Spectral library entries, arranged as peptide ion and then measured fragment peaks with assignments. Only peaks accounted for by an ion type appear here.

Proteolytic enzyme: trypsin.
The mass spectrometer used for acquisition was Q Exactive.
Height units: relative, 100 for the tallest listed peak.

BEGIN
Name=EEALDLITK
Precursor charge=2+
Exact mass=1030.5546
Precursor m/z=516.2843
#m/e;Intensity %;label
129.10;65;y1-H2O
130.09;18;y1-NH3
147.11;32;y1
230.15;24;y2-H2O
231.10;40;a2
241.08;43;b2-H2O
248.16;100;y2
259.09;16;b2
300.16;60;internal ALD
312.12;18;b3-H2O
342.20;34;internal LDL
361.24;35;y3
413.24;27;internal ALDL
443.25;10;y8-NH3(2+)
474.33;32;y4
540.23;10;b5-H2O
589.36;72;y5
702.44;24;y6
773.48;27;y7
END
Match confidence: almost certain, 99%

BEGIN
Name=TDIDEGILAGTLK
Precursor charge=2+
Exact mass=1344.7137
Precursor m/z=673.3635
#m/e;Intensity %;label
129.07;16;internal AG
129.10;40;y1-H2O
143.12;10;internal GI-CO
147.11;21;y1
171.11;7;internal GI
187.07;13;internal EG
189.09;50;a2
197.13;13;internal TL-H2O
201.12;34;internal DI-CO
215.14;7;internal TL
217.08;100;b2
229.12;27;internal DI
245.08;20;internal DE
260.20;18;y2
302.10;22;internal DEG
330.17;7;b3
343.20;7;internal LAGT
344.15;7;internal DID
361.24;14;y3
400.26;11;y4-H2O
415.18;18;internal IDEG
418.27;43;y4
445.19;11;b4
471.29;7;y5-H2O
489.30;47;y5
602.38;45;y6
715.47;10;y7
772.49;47;y8
883.53;13;y9-H2O
901.54;27;y9
1016.56;44;y10
1129.65;13;y11
END
Match confidence: almost certain, 99%